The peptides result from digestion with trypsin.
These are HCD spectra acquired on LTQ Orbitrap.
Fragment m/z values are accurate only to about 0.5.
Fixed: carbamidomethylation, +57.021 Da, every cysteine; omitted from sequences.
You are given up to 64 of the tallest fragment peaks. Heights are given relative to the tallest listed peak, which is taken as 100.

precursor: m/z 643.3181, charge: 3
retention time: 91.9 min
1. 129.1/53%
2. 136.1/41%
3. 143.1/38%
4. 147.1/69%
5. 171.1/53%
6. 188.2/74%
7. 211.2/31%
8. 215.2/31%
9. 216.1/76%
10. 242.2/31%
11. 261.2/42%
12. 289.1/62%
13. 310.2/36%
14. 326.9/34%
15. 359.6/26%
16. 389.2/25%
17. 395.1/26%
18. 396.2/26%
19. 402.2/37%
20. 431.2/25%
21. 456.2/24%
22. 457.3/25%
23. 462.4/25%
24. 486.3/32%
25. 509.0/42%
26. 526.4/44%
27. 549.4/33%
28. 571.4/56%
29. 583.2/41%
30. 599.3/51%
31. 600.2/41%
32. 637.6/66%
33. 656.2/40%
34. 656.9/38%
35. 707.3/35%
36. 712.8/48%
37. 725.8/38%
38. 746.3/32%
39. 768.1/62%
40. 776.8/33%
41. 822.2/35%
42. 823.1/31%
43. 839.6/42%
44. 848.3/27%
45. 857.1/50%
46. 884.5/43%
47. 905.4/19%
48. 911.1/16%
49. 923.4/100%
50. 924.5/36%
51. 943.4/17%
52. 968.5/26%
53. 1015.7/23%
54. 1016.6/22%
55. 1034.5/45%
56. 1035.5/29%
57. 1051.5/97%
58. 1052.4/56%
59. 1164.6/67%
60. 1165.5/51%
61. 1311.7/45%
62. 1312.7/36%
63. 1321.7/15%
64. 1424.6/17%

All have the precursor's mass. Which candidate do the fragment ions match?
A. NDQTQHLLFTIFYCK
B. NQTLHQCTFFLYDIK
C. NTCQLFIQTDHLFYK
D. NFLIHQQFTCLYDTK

NTCQLFIQTDHLFYK, choice C. Ion matches (b and y): 5 for A, 3 for B, 18 for C and 2 for D.

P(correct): 0.99
Identified fragments:
147.1,y1 +K
310.2,y2 +Y
457.3,y3 +F
707.3,y5 +HL
923.4,y7 +TD
462.4,y7++
1051.5,y8 +Q
526.4,y8++
1164.6,y9 +I
583.2,y9++
389.2,y9+++
1311.7,y10 +F
656.2,y10++
1424.6,y11 +L
712.8,y11++
776.8,y12++ +Q
857.1,y13++ +C
216.1,b2 +NT
129.1,y1-H2O
905.4,y7-H2O
746.3,b6-H2O
188.2,a2
848.3,y13-NH3++ or y13-H2O++
637.6,precursor-H2O+++
136.1,imm(Y)
924.5,y7 iso1
1052.4,y8 iso1
1165.5,y9 iso1
1312.7,y10 iso1